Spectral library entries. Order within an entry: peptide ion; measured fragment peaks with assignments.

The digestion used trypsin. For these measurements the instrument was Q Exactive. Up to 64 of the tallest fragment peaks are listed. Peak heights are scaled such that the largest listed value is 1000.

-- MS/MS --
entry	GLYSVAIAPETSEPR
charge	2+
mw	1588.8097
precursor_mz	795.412
mass                relative abundance  annotation
-----------------------------------------------------------
123.990             45
129.103             83
136.076             251                 Imm-Y
160.043             55
175.120             97                  y1
176.020             67
178.055             340
210.026             1000
272.173             173                 y2
285.856             65
310.906             94
339.203             57
403.200             71                  b4-18
408.212             64
410.244             74
418.875             68
699.316             68
815.392             620                 y7
886.437             359                 y8
999.515             356                 y9
1070.551            518                 y10
1169.634            65
Conf.: very high

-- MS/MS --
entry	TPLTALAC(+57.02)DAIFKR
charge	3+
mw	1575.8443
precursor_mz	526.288
mass                relative abundance  annotation
-----------------------------------------------------------
110.072             211
115.087             90
120.081             799                 Imm-F
129.103             654
130.065             110
130.087             108
133.043             329                 Imm-C(cam)
136.076             252
143.118             110
145.098             138                 TA-28 internal
147.113             131
157.134             438                 AL-28 internal
169.098             96
170.093             238
171.113             645                 a2
173.093             372                 TA internal
175.120             620                 y1
183.150             447                 PL-28 internal
185.129             234                 AL internal
187.144             109                 LT-28 internal
197.129             128                 LT-18 internal
199.109             424                 b2
199.182             139
201.124             102
210.026             469
211.146             142                 PL internal
215.140             140                 LT internal
227.177             102
235.109             126
246.090             98
250.030             103
263.946             109
268.167             122                 LTA-18 internal
276.066             116                 C(+57.02)D internal
286.179             314                 LTA internal
294.183             119                 b3-18
297.908             198
298.919             107
312.194             250                 b3
317.706             130                 y5(2+)
347.106             108                 AC(+57.02)D internal
450.285             803                 y3
455.236             344                 y7(2+)
486.607             261
490.759             323                 y8(2+)
492.947             105
496.314             100                 PLTAL internal
498.980             275
547.296             480                 y9(2+)
563.370             490                 y4
582.819             331                 y10(2+)
597.369             114                 b6
633.342             1000                y11(2+)
634.404             491                 y5
674.291             96
689.885             233                 y12(2+)
690.380             413
749.433             493                 y6
805.393             126
909.464             693                 y7
918.478             112
919.479             135
980.503             726                 y8
1093.592            265                 y9
Conf.: very high

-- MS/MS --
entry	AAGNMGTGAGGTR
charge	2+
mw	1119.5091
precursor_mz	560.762
mass                relative abundance  annotation
-----------------------------------------------------------
85.102              140
96.836              56
104.054             142                 Imm-M
105.035             154
115.087             234                 a2
143.082             391                 b2
172.073             129                 GN internal
175.121             45                  y1
200.105             36                  b3
211.863             36
217.139             50
243.111             56                  AGN internal
246.091             39                  NM internal
269.125             53
285.176             59
290.964             38
297.122             38                  b4-17
303.188             49
313.077             136
313.208             39
314.148             145                 b4
329.904             55
331.048             38
331.088             197
352.164             41
369.193             165
390.211             144                 y4
397.683             41
400.169             118
406.884             38
429.683             38
434.880             50
445.190             67                  b5
461.252             59                  y5
480.717             41                  y11-18(2+)
518.270             361                 y6
528.261             41
552.254             66                  prec-17(2+)
619.322             283                 y7
658.327             154                 y8-18
659.309             46                  y8-17
676.233             57
676.341             1000                y8
734.381             72
807.378             382                 y9
961.418             50                  y11-17
978.433             179                 y11
Conf.: very high

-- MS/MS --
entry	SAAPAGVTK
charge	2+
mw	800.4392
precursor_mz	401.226
mass                relative abundance  annotation
-----------------------------------------------------------
57.071              544
60.045              104                 a1
70.066              220                 Imm-P
70.672              36
71.087              890
84.082              359                 Imm-K-17
85.102              463
86.098              99
96.843              29
101.108             27                  Imm-K
105.035             66
120.082             73
123.045             76
129.103             638                 y1-18
131.082             662                 a2
141.103             80
147.114             36                  y1
152.947             151
159.077             1000                b2
169.098             83
170.958             187
175.120             72
179.002             30
185.093             113
197.013             343
215.024             128
219.150             28
226.120             58                  PAG internal
230.115             151                 b3
232.929             34
240.135             204                 AAP internal
248.162             105                 y2
257.044             537
258.147             26                  GVT internal
272.168             126
274.991             188
275.053             218
279.054             35
283.028             58
286.675             607                 y6(2+)
293.001             27
297.066             68
297.194             61
301.039             324
319.051             275
322.193             134                 y7(2+)
325.188             99                  PAGV internal
362.522             30
368.233             60
383.079             27
383.248             35
396.225             54
404.253             91                  y4
408.225             37
409.171             167
418.997             97
426.238             35                  PAGVT internal
427.182             266
475.290             114                 y5
543.328             478
572.344             450                 y6
643.382             159                 y7
672.368             79
689.362             32
Conf.: very high